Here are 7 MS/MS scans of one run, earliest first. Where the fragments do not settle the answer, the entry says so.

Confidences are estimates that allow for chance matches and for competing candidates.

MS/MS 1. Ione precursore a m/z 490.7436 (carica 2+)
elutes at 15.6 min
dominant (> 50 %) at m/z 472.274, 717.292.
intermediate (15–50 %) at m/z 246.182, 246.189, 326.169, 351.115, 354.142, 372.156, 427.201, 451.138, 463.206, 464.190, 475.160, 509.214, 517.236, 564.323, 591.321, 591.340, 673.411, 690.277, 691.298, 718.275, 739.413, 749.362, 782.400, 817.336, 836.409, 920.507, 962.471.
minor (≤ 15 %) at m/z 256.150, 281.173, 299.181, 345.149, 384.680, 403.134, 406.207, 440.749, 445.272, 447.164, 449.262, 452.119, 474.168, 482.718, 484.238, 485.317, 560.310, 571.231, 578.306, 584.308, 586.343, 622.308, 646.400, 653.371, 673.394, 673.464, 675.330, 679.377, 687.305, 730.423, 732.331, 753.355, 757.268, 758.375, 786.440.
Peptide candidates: unidentified

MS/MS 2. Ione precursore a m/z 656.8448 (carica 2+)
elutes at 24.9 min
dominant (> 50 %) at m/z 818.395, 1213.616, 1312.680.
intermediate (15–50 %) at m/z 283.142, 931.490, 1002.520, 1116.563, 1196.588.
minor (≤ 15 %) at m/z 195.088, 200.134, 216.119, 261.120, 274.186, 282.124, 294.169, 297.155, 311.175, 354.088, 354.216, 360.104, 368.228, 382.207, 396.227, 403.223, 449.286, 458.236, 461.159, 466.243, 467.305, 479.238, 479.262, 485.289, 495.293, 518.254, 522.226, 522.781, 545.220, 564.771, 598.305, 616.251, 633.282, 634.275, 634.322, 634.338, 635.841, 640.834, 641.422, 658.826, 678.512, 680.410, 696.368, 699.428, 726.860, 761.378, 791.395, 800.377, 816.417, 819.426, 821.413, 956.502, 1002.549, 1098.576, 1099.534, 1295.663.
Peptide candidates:
  VPNALGKDDEVR | 99%
Calculated monoisotopic mass: 1311.6783 Da | From protein: Formate acetyltransferase 1 (pflB, P09373) | Position in protein: 671-682
Explained peaks:
* 274.186 = y2+ +VR
* 403.223 = y3+ +E
* 518.254 = y4+ +D
* 633.282 = y5+ +D
* 761.378 = y6+ +K
* 818.395 = y7+ +G
* 931.490 = y8+ +L
* 466.243 = y8++
* 1002.520 = y9+ +A
* 1116.563 = y10+ +N
* 1213.616 = y11+ +P
* 311.175 = b3+ +VPN
* 382.207 = b4+ +A
* 495.293 = b5+ +L
* 680.410 = b7+ +GK
* 616.251 = y5-NH3+
* 800.377 = y7-H2O+
* 1099.534 = y10-NH3+
* 1196.588 = y11-NH3+
* 598.305 = y11-H2O++
* 1312.680 = prec+
* 283.142 = int. PNA
* 360.104 = int. DDE

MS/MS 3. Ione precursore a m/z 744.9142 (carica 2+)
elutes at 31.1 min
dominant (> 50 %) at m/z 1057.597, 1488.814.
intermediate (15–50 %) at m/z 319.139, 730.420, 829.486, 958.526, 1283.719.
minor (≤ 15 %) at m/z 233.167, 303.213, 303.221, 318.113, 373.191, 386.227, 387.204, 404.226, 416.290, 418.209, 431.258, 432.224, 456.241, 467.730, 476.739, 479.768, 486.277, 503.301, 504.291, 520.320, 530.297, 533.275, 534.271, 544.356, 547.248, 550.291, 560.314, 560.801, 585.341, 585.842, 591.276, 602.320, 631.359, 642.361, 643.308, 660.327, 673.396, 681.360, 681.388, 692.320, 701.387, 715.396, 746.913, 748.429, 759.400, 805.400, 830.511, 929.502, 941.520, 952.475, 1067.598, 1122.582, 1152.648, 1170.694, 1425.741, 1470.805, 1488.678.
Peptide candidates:
  GFNIVEVGEQIRK | 99%
Calculated monoisotopic mass: 1487.8096 Da | From protein: Ketol-acid reductoisomerase (NADP(+)) (ilvC, P58256) | Position in protein: 133-145
Explained peaks:
* 303.213 = y2+ +RK
* 544.356 = y4+ +QI
* 673.396 = y5+ +E
* 730.420 = y6+ +G
* 829.486 = y7+ +V
* 958.526 = y8+ +E
* 479.768 = y8++
* 1057.597 = y9+ +V
* 585.842 = y10++ +I
* 319.139 = b3+ +GFN
* 432.224 = b4+ +I
* 660.327 = b6+ +VE
* 759.400 = b7+ +V
* 643.308 = b6-NH3+
* 404.226 = a4+
* 1488.814 = prec+
* 456.241 = int. NIVE

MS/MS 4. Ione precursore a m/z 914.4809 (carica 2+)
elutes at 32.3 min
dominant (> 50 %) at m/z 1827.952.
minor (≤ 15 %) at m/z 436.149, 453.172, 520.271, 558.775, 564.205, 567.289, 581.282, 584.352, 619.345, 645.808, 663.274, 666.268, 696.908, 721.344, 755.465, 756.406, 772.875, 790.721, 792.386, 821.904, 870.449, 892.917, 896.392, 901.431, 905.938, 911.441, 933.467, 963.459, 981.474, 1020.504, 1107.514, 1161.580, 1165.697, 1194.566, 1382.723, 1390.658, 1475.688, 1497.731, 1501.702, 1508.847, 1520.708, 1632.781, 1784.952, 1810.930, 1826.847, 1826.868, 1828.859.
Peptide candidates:
  [Carbamyl]-NYDQVPANKPIVDAIK | 40%
  anything else | 60%
Explained peaks:
* 755.465 = y7+
* 1165.697 = y11+
* 696.908 = y13++ +QV
* 436.149 = b3+ +[Carbamyl]-NYD
* 564.205 = b4+ +Q
* 663.274 = b5+ +V
* 1382.723 = b12+
* 1497.731 = b13+ +D
* 1827.952 = prec+

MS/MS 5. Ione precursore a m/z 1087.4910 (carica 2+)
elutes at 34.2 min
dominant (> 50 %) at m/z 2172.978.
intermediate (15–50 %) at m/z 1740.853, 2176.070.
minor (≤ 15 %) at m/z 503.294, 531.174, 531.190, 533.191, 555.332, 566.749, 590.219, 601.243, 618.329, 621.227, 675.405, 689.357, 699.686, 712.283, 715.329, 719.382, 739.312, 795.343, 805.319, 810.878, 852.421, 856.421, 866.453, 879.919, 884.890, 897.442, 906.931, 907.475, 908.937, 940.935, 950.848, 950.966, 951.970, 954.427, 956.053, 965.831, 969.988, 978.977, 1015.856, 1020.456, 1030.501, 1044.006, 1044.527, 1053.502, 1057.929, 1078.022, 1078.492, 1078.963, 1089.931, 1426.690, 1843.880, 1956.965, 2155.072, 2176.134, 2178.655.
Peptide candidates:
  SGEC[Carbamidomethyl]PPPYTVYAYAN[Deamidated]SLQR | 80%
  anything else | 20%
Explained peaks:
* 503.294 = y4+
* 618.329 = y5+ +N[Deamidated]
* 689.357 = y6+ +A
* 852.421 = y7+ +Y
* 1740.853 = y15+
* 950.966 = y16++ +C[Carbamidomethyl]
* 531.190 = b5+
* 1078.492 = prec-H2O++
* 1078.963 = prec-NH3++

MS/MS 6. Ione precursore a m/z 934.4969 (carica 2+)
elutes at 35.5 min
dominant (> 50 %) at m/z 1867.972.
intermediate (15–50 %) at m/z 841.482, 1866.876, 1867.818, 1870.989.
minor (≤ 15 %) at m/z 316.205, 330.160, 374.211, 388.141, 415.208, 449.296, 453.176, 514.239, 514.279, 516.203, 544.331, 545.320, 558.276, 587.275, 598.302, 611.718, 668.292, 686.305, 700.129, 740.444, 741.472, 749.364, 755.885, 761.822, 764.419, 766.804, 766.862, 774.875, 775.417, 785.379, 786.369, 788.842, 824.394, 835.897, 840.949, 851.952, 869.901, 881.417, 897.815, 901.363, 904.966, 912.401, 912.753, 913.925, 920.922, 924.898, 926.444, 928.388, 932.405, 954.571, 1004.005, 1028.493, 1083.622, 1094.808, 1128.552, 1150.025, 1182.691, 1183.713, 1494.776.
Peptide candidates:
  AVGDNTGAVELTPVAVAAGR | 90%
Calculated monoisotopic mass: 1866.9799 Da | From protein: Glutathione reductase (gor, P06715) | Position in protein: 300-319
Explained peaks:
* 374.211 = y4+
* 740.444 = y8+
* 841.482 = y9+ +T
* 954.571 = y10+ +L
* 1083.622 = y11+ +E
* 1182.691 = y12+ +V
* 686.305 = b8+
* 785.379 = b9+ +V
* 1128.552 = b12+ +ELT
* 1494.776 = b16+
* 668.292 = b8-H2O+

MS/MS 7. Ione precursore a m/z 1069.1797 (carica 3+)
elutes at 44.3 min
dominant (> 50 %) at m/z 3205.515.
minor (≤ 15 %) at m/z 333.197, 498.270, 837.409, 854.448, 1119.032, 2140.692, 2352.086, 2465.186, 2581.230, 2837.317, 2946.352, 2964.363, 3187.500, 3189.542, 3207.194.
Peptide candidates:
  IQQQQDIDN[Deamidated]GTLPDFISETASIRDADWK | 45%
  anything else | 55%
Explained peaks:
* 333.197 = y2+ +WK
* 1119.032 = y20++
* 2352.086 = y21+ +D
* 2465.186 = y22+ +I
* 2964.363 = y26+
* 498.270 = b4+
* 854.448 = b7+ +QDI
* 2946.352 = y26-H2O+
* 837.409 = b7-NH3+
* 3205.515 = prec+

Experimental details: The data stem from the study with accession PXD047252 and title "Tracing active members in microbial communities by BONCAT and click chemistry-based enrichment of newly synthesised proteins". The study's record names Saccharomyces cerevisiae and Escherichia coli str. K-12 substr. W3110. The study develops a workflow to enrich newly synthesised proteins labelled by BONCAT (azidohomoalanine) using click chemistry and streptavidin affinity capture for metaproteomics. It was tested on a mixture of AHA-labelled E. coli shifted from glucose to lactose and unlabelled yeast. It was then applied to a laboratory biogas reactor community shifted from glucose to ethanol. Experimental condition: extract: newly synthesised protein eluate (amino acid-blocked streptavidin beads). Protease for the digest: trypsin. The measurements were made on Bruker Daltonics timsTOF series.